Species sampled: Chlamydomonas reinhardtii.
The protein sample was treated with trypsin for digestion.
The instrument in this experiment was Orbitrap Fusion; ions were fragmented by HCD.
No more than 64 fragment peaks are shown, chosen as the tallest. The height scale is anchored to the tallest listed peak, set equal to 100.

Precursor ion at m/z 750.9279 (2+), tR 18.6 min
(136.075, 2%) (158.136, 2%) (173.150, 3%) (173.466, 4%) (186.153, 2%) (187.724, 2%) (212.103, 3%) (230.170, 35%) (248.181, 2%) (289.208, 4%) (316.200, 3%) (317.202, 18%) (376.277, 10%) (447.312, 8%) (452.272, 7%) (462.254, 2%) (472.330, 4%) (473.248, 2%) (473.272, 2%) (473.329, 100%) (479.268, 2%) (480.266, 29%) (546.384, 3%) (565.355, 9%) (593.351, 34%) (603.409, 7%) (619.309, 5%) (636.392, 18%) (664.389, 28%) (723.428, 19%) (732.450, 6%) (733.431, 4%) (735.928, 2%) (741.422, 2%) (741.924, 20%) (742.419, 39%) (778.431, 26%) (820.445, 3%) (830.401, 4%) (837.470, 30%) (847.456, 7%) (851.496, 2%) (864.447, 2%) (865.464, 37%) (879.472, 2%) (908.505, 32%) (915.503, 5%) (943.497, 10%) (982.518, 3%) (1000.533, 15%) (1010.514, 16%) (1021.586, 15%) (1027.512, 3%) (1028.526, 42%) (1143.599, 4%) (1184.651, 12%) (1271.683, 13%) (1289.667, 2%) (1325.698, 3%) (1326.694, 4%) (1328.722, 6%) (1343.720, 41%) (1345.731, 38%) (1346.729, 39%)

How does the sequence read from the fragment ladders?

A precursor at m/z 750.9279 with charge 2+ means a neutral mass of 1499.841 Da.

The y-ion series, read from the C-terminus, with a start of 19.018 (water plus a proton):
y1 376.277: +357.259 = K(+229.16)
y2 473.329: +97.052 = P
y3 636.392: +163.063 = Y
y4 723.428: +87.036 = S
y5 837.470: +114.042 = N
y6 908.505: +71.035 = A
y7 1021.586: +113.081 = L/I
y8 1184.651: +163.065 = Y
Step from the final y ion to the whole peptide (MH+): 316.20 = S with the terminal +229.16

Reading the b ions from the N-terminus, with a proton (1.007) as the start:
b1 317.202: +316.195 = S with the terminal +229.16
b2 480.266: +163.064 = Y
b3 593.351: +113.085 = L/I
b4 664.389: +71.038 = A
b5 778.431: +114.042 = N
b6 865.464: +87.033 = S
b7 1028.526: +163.062 = Y
From the last b ion to the whole peptide (MH+, less water): 454.31 = a gap, perhaps K(+229.16) + P

The matching peptide is [+229.1629]-SYLANSYPK[+229.1629]; 1499.839 Da is its calculated mass. Note that the steps do not separate L from I.

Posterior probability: 0.99
Interpreted peaks: y1 (376.277), y2 (473.329), y3 (636.392), y4 (723.428), y5 (837.470), y6 (908.505), y7 (1021.586), y8 (1184.651), b1 (317.202), b2 (480.266), b3 (593.351), b4 (664.389), b5 (778.431), b6 (865.464), b7 (1028.526), y5-NH3 (820.445), b2-H2O (462.254), b6-H2O (847.456), b7-H2O (1010.514), a1 (289.208), a2 (452.272), a3 (565.355), a7 (1000.533), precursor-H2O^2 (741.924), precursor-NH3^2 (742.419), immonium Y (136.075), tag ion (230.170)